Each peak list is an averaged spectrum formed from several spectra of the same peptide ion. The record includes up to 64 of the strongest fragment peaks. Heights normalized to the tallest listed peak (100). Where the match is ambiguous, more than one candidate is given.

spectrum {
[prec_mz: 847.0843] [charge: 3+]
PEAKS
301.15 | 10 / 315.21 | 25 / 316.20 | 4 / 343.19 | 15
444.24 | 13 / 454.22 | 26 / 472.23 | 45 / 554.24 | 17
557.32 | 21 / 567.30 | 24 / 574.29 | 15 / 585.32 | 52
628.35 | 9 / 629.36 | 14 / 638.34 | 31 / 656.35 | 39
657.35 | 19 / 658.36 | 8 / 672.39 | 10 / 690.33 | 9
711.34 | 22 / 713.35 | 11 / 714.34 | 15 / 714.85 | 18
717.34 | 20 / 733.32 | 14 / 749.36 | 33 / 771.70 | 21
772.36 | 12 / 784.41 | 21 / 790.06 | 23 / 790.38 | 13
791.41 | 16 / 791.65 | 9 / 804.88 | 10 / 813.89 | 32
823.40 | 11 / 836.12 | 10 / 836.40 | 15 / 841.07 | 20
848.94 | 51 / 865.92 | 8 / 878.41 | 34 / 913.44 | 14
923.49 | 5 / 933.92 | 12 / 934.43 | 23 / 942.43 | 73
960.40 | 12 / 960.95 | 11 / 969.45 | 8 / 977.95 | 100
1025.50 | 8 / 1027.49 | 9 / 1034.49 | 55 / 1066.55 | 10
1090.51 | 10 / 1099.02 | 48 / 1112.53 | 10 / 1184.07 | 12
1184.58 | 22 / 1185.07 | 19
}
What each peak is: 343.19 (b4), 444.24 (a5), 454.22 (b5-H2O), 472.23 (b5), 557.32 (a6), 567.30 (b6-H2O), 574.29 (y5), 585.32 (b6), 628.35 (a7), 638.34 (b7-H2O), 656.35 (b7), 657.35 (b7 13C), 658.36 (b7 13C2), 711.34 (y6), 749.36 (y14^2), 784.41 (b8), 804.88 (y15-H2O^2), 813.89 (y15^2), 823.40 (y23^3), 841.07 (prec-H2O^3), 878.41 (y16^2), 913.44 (b9), 933.92 (y17-NH3^2), 934.43 (y17-NH3^2 13C), 942.43 (y17^2), 969.45 (y18-NH3^2), 977.95 (y18^2), 1025.50 (y9), 1034.49 (y19^2), 1090.51 (y20-NH3^2), 1099.02 (y20^2), 1112.53 (y10), 1184.07 (y22^2), 1184.58 (y22^2 13C), 1185.07 (y22^2 13C2)
Possible identities:
  ATGLELAQEEANSLSNTVHADNVR | secure
PTMs: none; Elemental formula: C104H171N33O41; Matched intensity: 70%; Bonds covered: 13 of 23; Residues whose order the peaks leave open: G3-L4, A11-L14, N16-V18, A20-R24

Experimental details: The biological source of the sample is Zea mays. For these spectra the fragmentation method was CID.